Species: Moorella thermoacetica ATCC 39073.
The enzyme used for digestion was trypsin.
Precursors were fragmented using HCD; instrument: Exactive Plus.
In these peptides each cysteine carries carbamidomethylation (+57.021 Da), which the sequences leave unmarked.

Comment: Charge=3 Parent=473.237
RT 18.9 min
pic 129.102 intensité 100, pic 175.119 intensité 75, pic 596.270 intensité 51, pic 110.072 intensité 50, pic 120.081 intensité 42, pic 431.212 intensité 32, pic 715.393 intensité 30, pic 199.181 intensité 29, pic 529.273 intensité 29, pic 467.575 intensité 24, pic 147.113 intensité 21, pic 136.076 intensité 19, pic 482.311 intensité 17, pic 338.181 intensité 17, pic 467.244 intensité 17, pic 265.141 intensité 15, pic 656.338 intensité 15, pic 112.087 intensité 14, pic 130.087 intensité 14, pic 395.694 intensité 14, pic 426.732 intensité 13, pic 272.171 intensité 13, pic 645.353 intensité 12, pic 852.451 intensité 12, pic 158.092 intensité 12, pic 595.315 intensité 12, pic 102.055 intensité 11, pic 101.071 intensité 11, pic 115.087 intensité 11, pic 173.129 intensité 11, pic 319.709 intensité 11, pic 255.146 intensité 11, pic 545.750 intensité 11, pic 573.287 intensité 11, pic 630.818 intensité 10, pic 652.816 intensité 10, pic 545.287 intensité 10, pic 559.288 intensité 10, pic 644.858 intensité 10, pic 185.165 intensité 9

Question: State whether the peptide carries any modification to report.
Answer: None.

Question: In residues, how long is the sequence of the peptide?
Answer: Number of residues: 13.

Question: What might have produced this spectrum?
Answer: {"LLTNDADRATGDR": "99%"}

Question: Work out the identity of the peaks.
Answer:
| m/z | ion |
|---|---|
| 112.087 | R-NH3 immonium |
| 158.092 | y1-NH3 |
| 175.119 | y1 |
| 199.181 | a2 |
| 338.181 | y6(2+) |
| 395.694 | y7(2+) |
| 431.212 | y8(2+) |
| 545.750 | y10(2+) |
| 596.270 | y11(2+) |
| 652.816 | y12(2+) |

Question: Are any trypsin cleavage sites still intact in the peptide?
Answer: After R8; 1 in total.

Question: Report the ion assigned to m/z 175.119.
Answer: m/z 175.119 is labelled y1, which refers to the last residue (R), charge 1+.